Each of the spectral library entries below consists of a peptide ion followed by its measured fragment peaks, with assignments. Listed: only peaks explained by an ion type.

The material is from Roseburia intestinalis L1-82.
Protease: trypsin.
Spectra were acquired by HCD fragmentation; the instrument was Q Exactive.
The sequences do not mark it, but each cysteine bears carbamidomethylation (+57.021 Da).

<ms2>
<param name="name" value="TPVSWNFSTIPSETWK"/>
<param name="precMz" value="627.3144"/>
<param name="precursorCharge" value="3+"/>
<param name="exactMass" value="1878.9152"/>
<mz>147.113 159.091 169.133 171.113 185.092 187.144 197.128 199.108 215.139 284.160 288.134 296.124 298.176 314.134 333.192 367.198 374.187 385.207 415.182 434.240 563.282 601.261 650.314 667.319 685.330 729.356 747.366 832.398 901.419 961.499 1002.467</mz>
<intensity>8.3 12.2 8.1 8.6 8.5 6.9 6.7 8.6 5.3 5.4 5.4 8.2 8.2 9.2 16.1 5.8 28.0 7.8 15.3 13.0 6.6 5.5 14.7 11.2 22.5 6.6 100.0 6.6 5.3 6.3 8.1</intensity>
<label>"y1" "immonium W" "internal PV-CO" "a2" "internal PS" "internal TI-CO" "internal PV" "b2" "internal TI" "internal PVS" "internal TW" "internal PSE-H2O" "b3" "internal PSE" "y2" "b4-H2O" "y6^2" "b4" "internal PSET" "y3" "y4" "internal PSETW" "y5" "b6-H2O" "b6" "y6-H2O" "y6" "b7" "b8-H2O" "y8" "b9-H2O"</label>
</ms2>
Confidence in the match: confident

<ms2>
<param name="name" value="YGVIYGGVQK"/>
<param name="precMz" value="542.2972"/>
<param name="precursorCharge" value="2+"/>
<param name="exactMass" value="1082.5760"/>
<mz>84.045 84.081 86.097 101.071 129.102 130.086 136.076 147.113 157.097 193.097 214.118 221.092 257.160 258.144 275.171 320.160 377.182 431.259 488.282 651.345 764.429 863.499 920.519</mz>
<intensity>10.4 25.7 74.7 7.5 31.0 8.2 100.0 10.8 5.0 11.2 6.2 69.8 9.7 17.8 14.6 29.9 6.6 6.7 24.5 47.7 35.4 6.1 13.1</intensity>
<label>"immonium Q-NH3" "immonium K-NH3" "immonium L/I" "immonium Q" "y1-H2O" "y1-NH3" "immonium Y" "y1" "internal GV" "a2" "internal GGV" "b2" "y2-H2O" "y2-NH3" "y2" "b3" "internal YGGV" "y4" "y5" "y6" "y7" "y8" "y9"</label>
</ms2>
Confidence in the match: confident